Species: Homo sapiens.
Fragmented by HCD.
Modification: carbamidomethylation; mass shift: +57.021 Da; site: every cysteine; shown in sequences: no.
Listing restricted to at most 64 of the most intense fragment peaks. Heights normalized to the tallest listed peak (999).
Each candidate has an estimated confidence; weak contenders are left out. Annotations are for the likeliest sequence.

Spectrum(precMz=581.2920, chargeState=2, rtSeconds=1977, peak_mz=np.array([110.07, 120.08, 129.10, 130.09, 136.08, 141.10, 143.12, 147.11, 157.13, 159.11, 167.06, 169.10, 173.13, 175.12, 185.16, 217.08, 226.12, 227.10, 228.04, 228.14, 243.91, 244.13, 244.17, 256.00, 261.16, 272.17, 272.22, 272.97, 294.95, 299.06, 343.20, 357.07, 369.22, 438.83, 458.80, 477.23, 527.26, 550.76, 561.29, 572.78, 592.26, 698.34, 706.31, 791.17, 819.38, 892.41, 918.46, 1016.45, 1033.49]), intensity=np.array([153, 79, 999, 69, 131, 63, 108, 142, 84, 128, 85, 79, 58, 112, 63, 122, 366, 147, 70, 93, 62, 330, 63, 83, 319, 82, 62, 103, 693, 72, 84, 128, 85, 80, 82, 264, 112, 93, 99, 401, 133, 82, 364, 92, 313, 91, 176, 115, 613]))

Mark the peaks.
y1 (147.11), y2 (261.16), y4 (477.23), y5 (592.26), y6 (706.31), y7 (819.38), y8 (918.46), b2 (244.13), b3 (343.20), y1-H2O (129.10), y1-NH3 (130.09), y9-NH3 (1016.45), b2-H2O (226.12), b2-NH3 (227.10), parent-NH3 2+ (572.78), internal SE (217.08), internal LN (228.14)

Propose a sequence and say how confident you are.
#1 KDVLNDSENK [high]

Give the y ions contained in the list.
y1, y2, y4, y5, y6, y7 and y8.

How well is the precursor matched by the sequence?
The deviation from the calculated m/z of 581.2909 is +1.8 ppm.

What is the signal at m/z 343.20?
The signal at m/z 343.20 is annotated b3: the first 3 residues (KDV), charge 1+.